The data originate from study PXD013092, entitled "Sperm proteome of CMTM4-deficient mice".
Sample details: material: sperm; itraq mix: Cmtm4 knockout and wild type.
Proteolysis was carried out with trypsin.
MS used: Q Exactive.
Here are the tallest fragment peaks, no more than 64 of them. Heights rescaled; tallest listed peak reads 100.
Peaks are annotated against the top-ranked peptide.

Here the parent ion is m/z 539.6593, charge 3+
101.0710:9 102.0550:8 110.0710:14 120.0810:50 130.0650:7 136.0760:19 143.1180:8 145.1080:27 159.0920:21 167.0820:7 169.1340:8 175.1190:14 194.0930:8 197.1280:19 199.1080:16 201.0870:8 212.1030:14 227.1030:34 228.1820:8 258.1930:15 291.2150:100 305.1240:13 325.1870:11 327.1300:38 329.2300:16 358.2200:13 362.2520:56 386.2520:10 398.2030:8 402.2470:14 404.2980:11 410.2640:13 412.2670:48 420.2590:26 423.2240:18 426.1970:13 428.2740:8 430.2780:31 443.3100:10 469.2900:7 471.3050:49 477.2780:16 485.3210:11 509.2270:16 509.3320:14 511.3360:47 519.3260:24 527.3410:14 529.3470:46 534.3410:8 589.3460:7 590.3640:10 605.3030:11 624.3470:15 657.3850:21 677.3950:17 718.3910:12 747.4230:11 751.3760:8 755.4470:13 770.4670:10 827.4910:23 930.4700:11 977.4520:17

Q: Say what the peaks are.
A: y(1) +K[iTRAQ4plex] at 291.2150, y(2) +E at 420.2590, y(3) +V at 519.3260, y(4) +A at 590.3640, y(5) +S at 677.3950, b(2) +[iTRAQ4plex]-VN at 358.2200, b(3) +I at 471.3050, b(4) +W at 657.3850, b(5) +L at 770.4670, b(6) +G at 827.4910, y(2)-H2O at 402.2470, a(3) at 443.3100, imm E at 102.0550, imm W at 159.0920, whole tag at 145.1080

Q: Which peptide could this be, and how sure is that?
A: [iTRAQ4plex]-VNIWLGLSAVEK[iTRAQ4plex]
Confidence: near certain
Alternative assignments: none close

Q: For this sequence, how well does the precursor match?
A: Theory gives m/z 539.6586; the error is then +1.2 ppm.

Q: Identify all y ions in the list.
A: y1, y2, y3, y4 and y5.

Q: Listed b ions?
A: b2, b3, b4, b5 and b6.

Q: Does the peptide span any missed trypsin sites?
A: Missed sites: 0.